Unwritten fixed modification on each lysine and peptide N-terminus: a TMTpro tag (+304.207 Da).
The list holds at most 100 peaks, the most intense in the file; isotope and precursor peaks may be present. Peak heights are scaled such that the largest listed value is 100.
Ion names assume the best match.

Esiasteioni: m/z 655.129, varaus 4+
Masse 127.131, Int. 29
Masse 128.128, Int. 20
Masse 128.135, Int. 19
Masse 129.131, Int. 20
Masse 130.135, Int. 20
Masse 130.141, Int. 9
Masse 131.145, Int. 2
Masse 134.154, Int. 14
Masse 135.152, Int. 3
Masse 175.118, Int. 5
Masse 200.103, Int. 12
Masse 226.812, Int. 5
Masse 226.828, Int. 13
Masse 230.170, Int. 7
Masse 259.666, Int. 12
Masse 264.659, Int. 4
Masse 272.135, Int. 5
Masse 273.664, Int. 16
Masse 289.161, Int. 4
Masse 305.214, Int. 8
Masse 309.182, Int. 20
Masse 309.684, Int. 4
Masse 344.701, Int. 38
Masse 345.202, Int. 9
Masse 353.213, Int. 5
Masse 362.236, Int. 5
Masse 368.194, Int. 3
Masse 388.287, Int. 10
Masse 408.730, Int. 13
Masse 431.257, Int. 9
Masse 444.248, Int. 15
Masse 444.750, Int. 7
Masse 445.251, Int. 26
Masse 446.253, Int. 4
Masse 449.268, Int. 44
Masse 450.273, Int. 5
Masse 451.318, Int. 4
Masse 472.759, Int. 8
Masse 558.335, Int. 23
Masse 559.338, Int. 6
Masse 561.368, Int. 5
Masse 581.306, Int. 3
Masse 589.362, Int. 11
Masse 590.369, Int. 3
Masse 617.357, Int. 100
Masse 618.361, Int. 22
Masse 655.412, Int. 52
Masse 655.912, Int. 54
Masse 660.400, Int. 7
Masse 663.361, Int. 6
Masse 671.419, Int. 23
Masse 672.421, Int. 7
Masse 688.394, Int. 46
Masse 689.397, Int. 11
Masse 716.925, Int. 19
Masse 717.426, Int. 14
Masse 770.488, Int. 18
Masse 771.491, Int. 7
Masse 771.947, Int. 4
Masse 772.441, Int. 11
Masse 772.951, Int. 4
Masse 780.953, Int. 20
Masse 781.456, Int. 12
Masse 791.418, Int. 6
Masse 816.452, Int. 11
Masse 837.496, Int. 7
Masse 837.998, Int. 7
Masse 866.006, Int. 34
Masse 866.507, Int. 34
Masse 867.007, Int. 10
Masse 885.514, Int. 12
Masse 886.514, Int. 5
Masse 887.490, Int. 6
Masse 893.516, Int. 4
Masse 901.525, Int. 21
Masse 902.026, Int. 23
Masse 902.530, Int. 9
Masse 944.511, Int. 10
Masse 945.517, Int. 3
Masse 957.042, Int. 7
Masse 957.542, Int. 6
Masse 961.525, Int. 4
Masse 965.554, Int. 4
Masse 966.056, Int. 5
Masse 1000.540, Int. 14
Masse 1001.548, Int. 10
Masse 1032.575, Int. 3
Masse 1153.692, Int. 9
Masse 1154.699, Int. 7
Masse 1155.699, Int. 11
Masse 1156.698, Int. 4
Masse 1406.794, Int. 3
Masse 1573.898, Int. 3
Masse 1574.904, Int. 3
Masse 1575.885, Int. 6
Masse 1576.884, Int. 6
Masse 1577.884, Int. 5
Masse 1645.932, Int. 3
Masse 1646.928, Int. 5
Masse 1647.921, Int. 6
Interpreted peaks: 127.131 [tag reporter] | 128.128 [tag reporter] | 128.135 [tag reporter] | 129.131 [tag reporter] | 130.135 [tag reporter] | 130.141 [tag reporter] | 131.145 [tag reporter] | 134.154 [tag reporter] | 135.152 [tag reporter] | 175.118 [y1] | 200.103 [internal AQ] | 272.135 [y2-17] | 289.161 [y2] | 305.214 [cleaved tag] | 362.236 [b1] | 368.194 [internal PAAQ] | 431.257 [b2-18] | 445.251 [y4] | 446.253 [y4 13C] | 449.268 [b2] | 450.273 [b2 13C] | 558.335 [y5] | 559.338 [y5 13C] | 561.368 [internal QK] | 589.362 [a4] | 590.369 [a4 13C] | 617.357 [b4] | 618.361 [b4 13C] | 660.400 [a5] | 663.361 [internal KDD] | 671.419 [y6] | 672.421 [y6 13C] | 688.394 [b5] | 689.397 [b5 13C] | 716.925 [y10^2+] | 717.426 [y10^2+ 13C] | 770.488 [y7] | 771.491 [y7 13C] | 771.947 [y11-18^2+] | 772.441 [y11-17^2+] | 780.953 [y11^2+] | 781.456 [y11^2+ 13C] | 791.418 [internal QKDD] | 816.452 [b6] | 837.496 [y12^2+] | 837.998 [y12^2+ 13C] | 866.006 [y13^2+] | 866.507 [y13^2+ 13C] | 867.007 [y13^2+ 13C2] | 885.514 [y8] | 886.514 [y8 13C] | 887.490 [b7] | 901.525 [y14^2+] | 902.026 [y14^2+ 13C] | 902.530 [y14^2+ 13C2] | 944.511 [b8] | 945.517 [b8 13C] | 957.042 [y15-17^2+] | 957.542 [y15-17^2+ 13C] | 965.554 [y15^2+] | 966.056 [y15^2+ 13C] | 1000.540 [y9] | 1001.548 [y9 13C]
Possible identities:
1. GSPAAQAGLQKDDVIIGVNR [99%]
Mods: only the fixed ones | Formula: C101[13C]14H195N29[15N]4O35 | Theoretical neutral mass: 2616.4844 Da | Matched intensity: 70% | Bond coverage: 17 of 19 | Neutral mass: 2616.487 Da | Order not fixed by the main ion series: P3-A4, G17-V18

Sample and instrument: The proteins were cleaved with trypsin. Spectra from Orbitrap Fusion Lumos.